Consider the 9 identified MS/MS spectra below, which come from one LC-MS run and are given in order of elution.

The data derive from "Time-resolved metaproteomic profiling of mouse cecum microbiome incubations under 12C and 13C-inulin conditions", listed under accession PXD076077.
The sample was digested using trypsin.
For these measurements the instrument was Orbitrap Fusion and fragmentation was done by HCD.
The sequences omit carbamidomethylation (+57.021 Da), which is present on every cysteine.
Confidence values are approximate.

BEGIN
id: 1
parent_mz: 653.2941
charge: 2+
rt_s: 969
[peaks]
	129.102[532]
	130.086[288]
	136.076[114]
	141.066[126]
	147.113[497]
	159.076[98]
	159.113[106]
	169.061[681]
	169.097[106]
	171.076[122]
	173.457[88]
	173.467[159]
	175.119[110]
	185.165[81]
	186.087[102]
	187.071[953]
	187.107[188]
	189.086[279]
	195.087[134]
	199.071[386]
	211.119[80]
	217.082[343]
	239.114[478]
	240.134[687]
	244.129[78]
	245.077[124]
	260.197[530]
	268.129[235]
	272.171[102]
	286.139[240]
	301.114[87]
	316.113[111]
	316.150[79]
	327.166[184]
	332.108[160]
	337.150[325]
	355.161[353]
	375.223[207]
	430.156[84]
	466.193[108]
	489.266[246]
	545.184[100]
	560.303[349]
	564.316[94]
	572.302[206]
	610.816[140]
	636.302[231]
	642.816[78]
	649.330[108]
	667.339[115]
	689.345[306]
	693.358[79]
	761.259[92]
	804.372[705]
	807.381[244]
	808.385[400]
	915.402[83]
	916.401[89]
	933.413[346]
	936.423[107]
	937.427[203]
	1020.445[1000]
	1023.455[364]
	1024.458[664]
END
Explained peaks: 147.113 [y1 +K] | 260.197 [y2 +I] | 375.223 [y3 +D] | 489.266 [y4 +N] | 560.303 [y5 +A] | 689.345 [y6 +E] | 804.372 [y7 +D] | 933.413 [y8 +E] | 1020.445 [y9 +S] | 187.071 [b2 +EG] | 286.139 [b3 +V] | 129.102 [y1-H2O] | 130.086 [y1-NH3] | 915.402 [y8-H2O] | 169.061 [b2-H2O] | 268.129 [b3-H2O] | 355.161 [b4-H2O] | 159.076 [a2] | 159.113 [int(VS-CO)] | 169.097 [int(VS-H2O)] | 186.087 [int(AN)] | 187.107 [int(VS)] | 189.086 [int(SE-CO)] | 199.071 [int(SE-H2O)] | 217.082 [int(SE)] | 244.129 [int(GVS)] | 245.077 [int(ED)] | 301.114 [int(AND)] | 316.113 [int(DEA)] | 316.150 [int(VSE)] | 332.108 [int(SED)] | 430.156 [int(DEAN)] | 916.401 [y8-H2O 13C]
Proposed peptide: EGVSEDEANDIK
Confidence: high
PTMs: none; Elemental formula: C52H84N14O25; Precursor mass error: +0.3 ppm

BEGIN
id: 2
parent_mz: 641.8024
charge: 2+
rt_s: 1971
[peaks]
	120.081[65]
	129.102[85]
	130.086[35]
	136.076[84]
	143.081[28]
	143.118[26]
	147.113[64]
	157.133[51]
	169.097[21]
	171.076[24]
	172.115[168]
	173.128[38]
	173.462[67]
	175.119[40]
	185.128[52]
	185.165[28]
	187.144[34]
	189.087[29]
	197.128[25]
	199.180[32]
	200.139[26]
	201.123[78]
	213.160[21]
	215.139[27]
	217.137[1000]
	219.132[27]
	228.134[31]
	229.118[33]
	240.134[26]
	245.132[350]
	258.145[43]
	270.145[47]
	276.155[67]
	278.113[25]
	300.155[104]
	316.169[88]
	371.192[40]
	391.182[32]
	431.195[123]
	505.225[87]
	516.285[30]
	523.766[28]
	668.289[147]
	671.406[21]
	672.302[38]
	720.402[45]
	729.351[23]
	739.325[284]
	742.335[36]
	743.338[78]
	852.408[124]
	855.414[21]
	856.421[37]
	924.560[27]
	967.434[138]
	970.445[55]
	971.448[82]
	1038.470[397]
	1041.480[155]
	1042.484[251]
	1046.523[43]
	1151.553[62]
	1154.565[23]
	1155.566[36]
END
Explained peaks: 147.113 [y1 +K] | 276.155 [y2 +E] | 391.182 [y3 +D] | 505.225 [y4 +N] | 668.289 [y5 +Y] | 739.325 [y6 +A] | 852.408 [y7 +I] | 967.434 [y8 +D] | 1038.470 [y9 +A] | 1151.553 [y10 +L] | 245.132 [b2 +ML] | 316.169 [b3 +A] | 431.195 [b4 +D] | 129.102 [y1-H2O] | 130.086 [y1-NH3] | 258.145 [y2-H2O] | 217.137 [a2] | 157.133 [int(LA-CO)] | 185.128 [int(LA)] | 201.123 [int(DI-CO)] | 229.118 [int(DI)] | 278.113 [int(YN)] | 300.155 [int(LAD)] | 371.192 [int(ADIA)] | 136.076 [immonium Y]
Proposed peptide: MLADIAYNDEK
Confidence: high
PTMs: none; Elemental formula: C55H87N13O20S; Precursor mass error: -0.7 ppm

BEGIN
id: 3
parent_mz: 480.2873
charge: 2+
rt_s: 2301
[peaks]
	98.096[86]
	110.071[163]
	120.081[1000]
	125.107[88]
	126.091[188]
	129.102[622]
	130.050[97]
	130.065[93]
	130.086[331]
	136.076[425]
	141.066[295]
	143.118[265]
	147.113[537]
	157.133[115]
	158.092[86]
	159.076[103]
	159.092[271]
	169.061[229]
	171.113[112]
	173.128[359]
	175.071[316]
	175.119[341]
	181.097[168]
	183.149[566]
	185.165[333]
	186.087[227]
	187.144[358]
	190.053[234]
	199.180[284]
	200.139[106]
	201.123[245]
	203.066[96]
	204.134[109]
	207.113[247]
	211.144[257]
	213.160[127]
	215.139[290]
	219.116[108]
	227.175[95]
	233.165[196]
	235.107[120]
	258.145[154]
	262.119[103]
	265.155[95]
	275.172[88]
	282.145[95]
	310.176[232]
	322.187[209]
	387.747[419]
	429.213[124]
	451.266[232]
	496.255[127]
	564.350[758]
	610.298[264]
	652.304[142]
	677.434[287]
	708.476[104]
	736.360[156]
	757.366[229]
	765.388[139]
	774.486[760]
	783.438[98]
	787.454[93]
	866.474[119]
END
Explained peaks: 175.119 [y1 +R] | 451.266 [y3 +YI] | 564.350 [y4 +L] | 677.434 [y5 +I] | 774.486 [y6 +P] | 387.747 [y6++] | 186.087 [b2 +AN] | 169.061 [b2-NH3] | 158.092 [a2] | 136.076 [immonium Y]
Proposed peptide: ANPILYIR
Confidence: high
PTMs: none; Elemental formula: C45H74N12O11; Precursor mass error: +0.0 ppm

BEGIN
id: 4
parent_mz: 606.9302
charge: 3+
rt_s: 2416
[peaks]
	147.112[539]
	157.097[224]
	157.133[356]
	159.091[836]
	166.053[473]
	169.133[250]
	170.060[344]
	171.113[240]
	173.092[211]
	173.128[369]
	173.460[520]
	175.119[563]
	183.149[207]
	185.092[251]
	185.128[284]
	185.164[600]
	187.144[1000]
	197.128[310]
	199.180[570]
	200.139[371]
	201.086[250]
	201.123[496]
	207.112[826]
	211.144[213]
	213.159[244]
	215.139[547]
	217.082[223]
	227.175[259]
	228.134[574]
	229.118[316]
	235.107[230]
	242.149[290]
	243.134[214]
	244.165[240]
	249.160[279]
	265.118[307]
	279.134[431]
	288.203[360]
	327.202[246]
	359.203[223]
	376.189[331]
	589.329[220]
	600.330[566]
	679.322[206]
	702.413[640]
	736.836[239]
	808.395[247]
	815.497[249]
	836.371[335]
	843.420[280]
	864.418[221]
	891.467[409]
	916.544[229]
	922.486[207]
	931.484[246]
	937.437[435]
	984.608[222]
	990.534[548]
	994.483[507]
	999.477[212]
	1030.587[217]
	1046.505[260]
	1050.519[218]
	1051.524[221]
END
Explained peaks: 175.119 [y1 +R] | 808.395 [y6] | 937.437 [y7 +E] | 1050.519 [y8 +L] | 679.322 [y11++ +GSY] | 736.836 [y12++ +D] | 159.091 [immonium W] | 1051.524 [y8 13C]
Proposed peptide: WCDGSYLEDQDKFR
Confidence: fairly high
PTMs: only the fixed ones; Elemental formula: C79H111N21O27S; Precursor mass error: +0.5 ppm

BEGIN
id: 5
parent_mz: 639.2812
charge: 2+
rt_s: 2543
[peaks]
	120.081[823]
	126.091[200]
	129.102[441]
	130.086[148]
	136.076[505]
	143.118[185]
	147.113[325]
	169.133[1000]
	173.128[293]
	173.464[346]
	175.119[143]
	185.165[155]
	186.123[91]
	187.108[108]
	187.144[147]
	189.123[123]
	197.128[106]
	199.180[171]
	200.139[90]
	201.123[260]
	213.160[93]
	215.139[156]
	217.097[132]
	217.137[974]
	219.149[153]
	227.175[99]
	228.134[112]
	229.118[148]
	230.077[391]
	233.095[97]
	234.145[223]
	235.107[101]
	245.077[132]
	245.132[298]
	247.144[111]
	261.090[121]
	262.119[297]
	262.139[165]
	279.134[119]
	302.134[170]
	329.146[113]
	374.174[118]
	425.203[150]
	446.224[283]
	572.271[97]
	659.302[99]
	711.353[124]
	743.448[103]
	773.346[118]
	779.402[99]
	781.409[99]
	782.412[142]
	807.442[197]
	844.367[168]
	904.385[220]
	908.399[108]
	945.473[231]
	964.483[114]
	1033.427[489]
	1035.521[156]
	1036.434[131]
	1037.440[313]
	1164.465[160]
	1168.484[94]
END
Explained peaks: 147.113 [y1 +K] | 262.139 [y2 +D] | 425.203 [y3 +Y] | 572.271 [y4 +F] | 659.302 [y5 +S] | 773.346 [y6 +N] | 904.385 [y7 +M] | 1033.427 [y8 +E] | 1164.465 [y9 +M] | 245.132 [b2 +LM] | 374.174 [b3 +E] | 129.102 [y1-H2O] | 130.086 [y1-NH3] | 217.137 [a2] | 120.081 [immonium F] | 136.076 [immonium Y]
Proposed peptide: LMEMNSFYDK
Confidence: high
PTMs: none; Elemental formula: C56H84N12O18S2; Precursor mass error: +0.8 ppm

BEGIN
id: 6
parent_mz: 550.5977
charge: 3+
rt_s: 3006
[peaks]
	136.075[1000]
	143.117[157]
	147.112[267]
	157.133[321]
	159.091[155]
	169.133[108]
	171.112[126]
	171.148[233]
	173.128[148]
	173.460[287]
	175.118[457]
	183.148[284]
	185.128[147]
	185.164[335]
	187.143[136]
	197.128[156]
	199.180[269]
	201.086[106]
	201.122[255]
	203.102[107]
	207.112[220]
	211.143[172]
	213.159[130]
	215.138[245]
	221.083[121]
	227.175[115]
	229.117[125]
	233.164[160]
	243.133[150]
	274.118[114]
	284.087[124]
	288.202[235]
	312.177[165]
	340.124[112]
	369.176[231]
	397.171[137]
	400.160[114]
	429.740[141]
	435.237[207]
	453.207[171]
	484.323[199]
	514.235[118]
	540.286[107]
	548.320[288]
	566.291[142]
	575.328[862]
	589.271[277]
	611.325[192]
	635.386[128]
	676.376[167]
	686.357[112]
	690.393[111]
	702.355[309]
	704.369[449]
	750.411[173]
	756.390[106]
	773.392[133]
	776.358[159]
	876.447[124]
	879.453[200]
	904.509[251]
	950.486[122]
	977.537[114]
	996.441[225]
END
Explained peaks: 175.118 [y1 +R] | 288.202 [y2 +L] | 435.237 [y3 +M(+15.99)] | 548.320 [y4 +L] | 676.376 [y5 +Q] | 702.355 [y11++] | 484.323 [y4-CH4SO]
Proposed peptide: MDFHLSNEQLM(+15.99)LR
Confidence: fairly high
PTMs: oxidation on M11; Elemental formula: C70H112N20O22S2; Precursor mass error: +0.7 ppm
Likely also present: SDHILIGGGM(+15.99)AYTFLAAQGHK [z=4] - 147.112 [y1] | 340.124 [b3] | 453.207 [b4] | 540.286 [y5] | 566.291 [b5] | 611.325 [y6]

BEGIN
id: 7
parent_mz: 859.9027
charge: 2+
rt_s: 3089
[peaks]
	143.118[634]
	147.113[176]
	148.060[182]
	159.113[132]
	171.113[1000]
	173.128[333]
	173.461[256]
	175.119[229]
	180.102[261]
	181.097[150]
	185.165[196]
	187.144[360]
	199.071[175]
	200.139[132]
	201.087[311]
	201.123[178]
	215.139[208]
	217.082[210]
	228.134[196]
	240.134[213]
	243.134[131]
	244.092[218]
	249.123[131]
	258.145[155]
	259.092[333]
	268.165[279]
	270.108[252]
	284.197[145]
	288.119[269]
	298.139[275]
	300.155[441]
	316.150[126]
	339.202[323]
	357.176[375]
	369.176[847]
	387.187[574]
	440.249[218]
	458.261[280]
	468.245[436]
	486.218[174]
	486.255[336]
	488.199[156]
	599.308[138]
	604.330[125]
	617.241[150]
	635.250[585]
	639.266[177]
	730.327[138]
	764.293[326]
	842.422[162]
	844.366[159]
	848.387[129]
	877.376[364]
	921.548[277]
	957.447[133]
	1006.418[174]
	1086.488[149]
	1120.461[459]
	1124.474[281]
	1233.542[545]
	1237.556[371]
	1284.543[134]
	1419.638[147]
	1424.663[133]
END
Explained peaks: 148.060 [y1 +E] | 635.250 [y5] | 764.293 [y6 +E] | 877.376 [y7 +L] | 1006.418 [y8 +E] | 1120.461 [y9 +N] | 1233.542 [y10 +I] | 1419.638 [y12 +SV] | 171.113 [b2 +VA] | 300.155 [b3 +E] | 387.187 [b4 +S] | 486.255 [b5 +V] | 842.422 [b8 +INE] | 259.092 [y2-H2O] | 617.241 [y5-H2O] | 369.176 [b4-H2O] | 468.245 [b5-H2O] | 143.118 [a2] | 458.261 [a5] | 199.071 [int(ES-H2O)] | 200.139 [int(IN-CO)] | 201.087 [int(AE)] | 215.139 [int(EL-CO)] | 217.082 [int(ES)] | 228.134 [int(IN)] | 240.134 [int(EK-H2O)] | 243.134 [int(EL)] | 244.092 [int(NE)] | 258.145 [int(EK)] | 270.108 [int(AES-H2O)] | 288.119 [int(AES)] | 298.139 [int(ESV-H2O)] | 316.150 [int(ESV)] | 357.176 [int(INE)] | 486.218 [int(NELE)] | 488.199 [int(EKDD)]
Proposed peptide: VAESVINELEKDDEE
Confidence: high
PTMs: none; Elemental formula: C71H115N17O32; Precursor mass error: +0.8 ppm

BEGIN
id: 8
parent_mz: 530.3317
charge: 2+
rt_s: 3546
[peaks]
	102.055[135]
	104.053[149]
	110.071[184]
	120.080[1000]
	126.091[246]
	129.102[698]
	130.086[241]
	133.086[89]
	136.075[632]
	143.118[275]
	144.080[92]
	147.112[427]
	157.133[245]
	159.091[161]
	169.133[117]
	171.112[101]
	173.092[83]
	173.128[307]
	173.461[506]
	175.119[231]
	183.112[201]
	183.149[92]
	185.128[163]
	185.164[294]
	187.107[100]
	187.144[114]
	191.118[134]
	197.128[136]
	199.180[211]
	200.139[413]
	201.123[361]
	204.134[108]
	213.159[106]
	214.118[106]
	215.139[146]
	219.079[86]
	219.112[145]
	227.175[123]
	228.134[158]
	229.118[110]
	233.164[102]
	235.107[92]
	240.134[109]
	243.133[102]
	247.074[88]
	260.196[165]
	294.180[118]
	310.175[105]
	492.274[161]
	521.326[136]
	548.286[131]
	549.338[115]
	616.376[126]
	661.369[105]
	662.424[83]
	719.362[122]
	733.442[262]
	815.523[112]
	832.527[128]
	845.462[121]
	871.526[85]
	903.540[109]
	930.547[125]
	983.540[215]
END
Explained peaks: 147.112 [y1 +K] | 294.180 [y2 +F] | 549.338 [y5 +AAI] | 662.424 [y6 +I] | 832.527 [y8 +VA] | 228.134 [b2 +QV] | 129.102 [y1-H2O] | 130.086 [y1-NH3] | 310.175 [b3-NH3] | 200.139 [a2] | 521.326 [p-H2O++] | 120.080 [immonium F]
Proposed peptide: QVVAIAAIFK
Confidence: high
PTMs: none; Elemental formula: C51H86N12O12; Precursor mass error: +0.0 ppm

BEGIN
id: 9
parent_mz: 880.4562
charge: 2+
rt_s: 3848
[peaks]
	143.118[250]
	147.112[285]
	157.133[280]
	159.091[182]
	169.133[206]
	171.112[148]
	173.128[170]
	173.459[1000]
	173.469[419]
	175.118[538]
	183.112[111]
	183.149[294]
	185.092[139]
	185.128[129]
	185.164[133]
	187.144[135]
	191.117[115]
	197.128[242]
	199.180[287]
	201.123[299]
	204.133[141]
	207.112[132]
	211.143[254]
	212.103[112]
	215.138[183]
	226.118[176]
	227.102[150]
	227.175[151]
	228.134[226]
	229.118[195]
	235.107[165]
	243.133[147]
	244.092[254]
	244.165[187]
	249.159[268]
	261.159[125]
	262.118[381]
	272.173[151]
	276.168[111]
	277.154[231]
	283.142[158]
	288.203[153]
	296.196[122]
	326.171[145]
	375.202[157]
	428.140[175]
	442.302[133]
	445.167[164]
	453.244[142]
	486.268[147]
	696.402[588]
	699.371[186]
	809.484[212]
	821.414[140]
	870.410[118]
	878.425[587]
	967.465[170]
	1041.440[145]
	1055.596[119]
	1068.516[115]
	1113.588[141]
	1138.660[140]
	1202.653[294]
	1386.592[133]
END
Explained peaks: 147.112 [y1 +K] | 244.165 [y2 +P] | 486.268 [y4 +NQ] | 696.402 [y6 +PI] | 809.484 [y7 +L] | 1055.596 [y9 +M(+15.99)V] | 1202.653 [y10 +F] | 445.167 [b4] | 1138.660 [y10-CH4SO] | 428.140 [b4-NH3]
Proposed peptide: NSQDIFM(+15.99)VLPINQPK
Confidence: high
PTMs: oxidation on M7; Elemental formula: C78H126N20O24S; Precursor mass error: +0.2 ppm